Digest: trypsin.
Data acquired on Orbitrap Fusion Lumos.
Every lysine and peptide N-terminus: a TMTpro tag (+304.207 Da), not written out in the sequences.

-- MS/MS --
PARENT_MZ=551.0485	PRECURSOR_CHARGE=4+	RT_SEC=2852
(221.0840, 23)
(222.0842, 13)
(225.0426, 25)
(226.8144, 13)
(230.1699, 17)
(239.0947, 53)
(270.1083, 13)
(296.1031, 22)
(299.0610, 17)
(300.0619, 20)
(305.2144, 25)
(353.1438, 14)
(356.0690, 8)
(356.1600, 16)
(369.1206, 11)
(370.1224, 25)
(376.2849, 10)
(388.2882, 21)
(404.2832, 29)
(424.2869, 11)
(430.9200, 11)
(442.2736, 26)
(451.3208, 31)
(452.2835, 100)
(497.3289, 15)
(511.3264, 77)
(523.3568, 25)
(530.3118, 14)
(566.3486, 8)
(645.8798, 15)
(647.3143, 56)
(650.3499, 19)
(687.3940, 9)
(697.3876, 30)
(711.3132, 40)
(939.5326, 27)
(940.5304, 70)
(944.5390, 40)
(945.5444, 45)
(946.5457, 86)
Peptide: HFKPGDTVPEM(ox)YR
Confidence in the match: good, 90%
Formula: C87[13C]14H155N21[15N]4O27S
Monoisotopic mass: 2200.1596 Da
Error: +2.4 ppm
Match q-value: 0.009
Measured neutral mass: 2200.165 Da
Ion assignments: {"305.2144": "whole tag", "356.1600": "y5^2+", "430.9200": "b6^3+", "442.2736": "b1", "511.3264": "b3^2+", "645.8798": "b6^2+", "647.3143": "y5-CH4SO", "687.3940": "b7-H2O^2+", "711.3132": "y5"}